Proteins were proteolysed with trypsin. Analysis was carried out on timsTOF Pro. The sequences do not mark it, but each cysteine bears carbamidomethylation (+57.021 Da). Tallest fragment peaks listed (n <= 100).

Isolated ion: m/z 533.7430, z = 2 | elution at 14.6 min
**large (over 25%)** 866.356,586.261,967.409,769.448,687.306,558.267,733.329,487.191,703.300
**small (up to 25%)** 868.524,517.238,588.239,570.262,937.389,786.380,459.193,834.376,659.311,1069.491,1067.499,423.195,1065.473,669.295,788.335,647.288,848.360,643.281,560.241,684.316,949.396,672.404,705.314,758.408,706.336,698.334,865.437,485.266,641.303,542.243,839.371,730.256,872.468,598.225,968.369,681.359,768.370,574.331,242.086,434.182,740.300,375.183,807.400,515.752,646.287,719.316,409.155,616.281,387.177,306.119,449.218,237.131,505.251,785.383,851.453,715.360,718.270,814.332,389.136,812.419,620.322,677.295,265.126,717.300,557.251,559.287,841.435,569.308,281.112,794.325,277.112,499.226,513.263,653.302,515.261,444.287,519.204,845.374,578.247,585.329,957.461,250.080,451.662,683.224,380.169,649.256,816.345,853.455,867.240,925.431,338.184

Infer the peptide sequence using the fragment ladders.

With m/z 533.7430 and charge 2+, the precursor has a neutral mass of 1065.471 Da.

The y-ion series, read from the C-terminus, with a start of 19.018 (water plus a proton):
y2 281.112: +262.094 = a gap that may be D + F, or M + M (this step gives no order)
y4 517.238: +236.126 = a gap that may be H + V (this step gives no order)
y5 646.287: +129.049 = E
y6 703.300: +57.013 = G
y7 866.356: +163.056 = Y
y8 967.409: +101.053 = T
Remaining mass between the last y ion and MH+: 99.07 = V

Reading the b ions from the N-terminus, with a proton (1.007) as the start:
b? 687.306: +686.299 = a gap, not read here
b? 786.380: +99.074 = V
The whole peptide (MH+ - H2O) lies 262.09 above the last b ion, matching a gap that may be D + F, or M + M (this step gives no order)

From b 687.306, y 517.238 and the neutral mass: 137.06 = H

These singly charged ions give only part of the sequence: VTYGEHV[gap 262.094].

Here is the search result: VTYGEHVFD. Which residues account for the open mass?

262.094: FD, 262.095 by calculation
The whole peptide comes to 1065.477 Da, against 1065.471 measured.

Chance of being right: 99%
Matched peaks: 866.36 is y7 | 967.41 is y8 | 687.31 is b6 | 487.19 is int YGEH | 703.30 is y6 | 517.24 is y4 | 786.38 is b7 | 659.31 is a6 | 423.20 is int GEHV | 669.30 is b6-H2O | 848.36 is y7-H2O | 949.40 is y8-H2O | 768.37 is b7-H2O | 646.29 is y5 | 281.11 is y2 | 499.23 is y4-H2O